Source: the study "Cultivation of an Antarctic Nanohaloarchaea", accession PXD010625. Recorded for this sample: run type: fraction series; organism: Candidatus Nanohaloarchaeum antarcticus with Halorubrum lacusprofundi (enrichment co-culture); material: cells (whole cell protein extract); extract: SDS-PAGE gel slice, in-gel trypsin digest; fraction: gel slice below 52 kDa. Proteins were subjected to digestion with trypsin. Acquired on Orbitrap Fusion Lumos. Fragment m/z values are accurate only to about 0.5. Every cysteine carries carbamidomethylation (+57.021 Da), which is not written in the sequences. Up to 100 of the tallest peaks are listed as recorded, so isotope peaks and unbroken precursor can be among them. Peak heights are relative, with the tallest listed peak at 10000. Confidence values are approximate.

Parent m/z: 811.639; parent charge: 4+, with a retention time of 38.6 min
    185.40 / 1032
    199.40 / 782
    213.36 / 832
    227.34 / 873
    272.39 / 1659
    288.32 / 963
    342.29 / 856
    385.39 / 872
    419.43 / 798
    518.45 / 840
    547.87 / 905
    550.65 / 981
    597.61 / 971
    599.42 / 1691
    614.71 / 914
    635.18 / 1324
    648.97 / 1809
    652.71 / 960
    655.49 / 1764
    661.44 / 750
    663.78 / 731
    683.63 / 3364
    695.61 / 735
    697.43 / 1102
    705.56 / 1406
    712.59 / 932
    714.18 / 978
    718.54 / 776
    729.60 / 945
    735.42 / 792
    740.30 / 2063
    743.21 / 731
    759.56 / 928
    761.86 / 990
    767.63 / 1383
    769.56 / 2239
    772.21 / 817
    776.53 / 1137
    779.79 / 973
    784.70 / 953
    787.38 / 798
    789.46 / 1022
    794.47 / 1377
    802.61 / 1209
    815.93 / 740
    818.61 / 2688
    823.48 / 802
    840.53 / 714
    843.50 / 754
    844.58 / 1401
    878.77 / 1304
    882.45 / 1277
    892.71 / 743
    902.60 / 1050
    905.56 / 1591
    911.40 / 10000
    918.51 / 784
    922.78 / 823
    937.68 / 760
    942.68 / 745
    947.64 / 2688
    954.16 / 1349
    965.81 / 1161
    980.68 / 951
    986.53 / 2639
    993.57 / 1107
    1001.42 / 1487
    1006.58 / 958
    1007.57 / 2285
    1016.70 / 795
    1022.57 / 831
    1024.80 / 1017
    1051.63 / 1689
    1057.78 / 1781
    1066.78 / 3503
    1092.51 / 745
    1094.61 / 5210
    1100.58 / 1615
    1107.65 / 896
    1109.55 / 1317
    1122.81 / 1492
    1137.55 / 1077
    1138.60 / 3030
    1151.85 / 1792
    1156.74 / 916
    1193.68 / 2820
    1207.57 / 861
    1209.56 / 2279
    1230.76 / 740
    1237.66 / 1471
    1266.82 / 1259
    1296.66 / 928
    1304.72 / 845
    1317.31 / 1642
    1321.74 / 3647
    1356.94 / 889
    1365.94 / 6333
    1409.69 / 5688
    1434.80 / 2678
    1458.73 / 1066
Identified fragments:
  272.39 y(2)
  288.32 b(3)
  385.39 b(4)
  419.43 y(3)
  518.45 y(4)
  547.87 y(8) 2+
  597.61 y(9) 2+
  655.49 y(5)
  661.44 y(10) 2+
  767.63 y(12) 2+
  815.93 y(13) 2+
  818.61 y(6)
  905.56 b(17) 2+
  937.68 y(15) 2+
  947.64 y(7)
  1066.78 b(20)-H2O 2+
  1094.61 y(8)
  1109.55 b(11)-H2O
  1151.85 y(19) 2+
  1193.68 y(9)
  1266.82 y(21) 2+
  1304.72 y(10)-NH3
  1317.31 y(22) 2+
  1321.74 y(10)
  1365.94 y(23) 2+
  1434.80 y(11)
Candidate: TADPEPTDDGQSRENPVLQVFEYHVFPR [0.99]
Molecular formula: C143H211N39O48
Theoretical neutral mass: 3242.5269 Da
Share of listed intensity explained: 33%
Cleavages seen: 19 of 27
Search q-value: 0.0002
Residues whose order the peaks leave open: T1-D3, G10-R13, E14-N15, P27-R28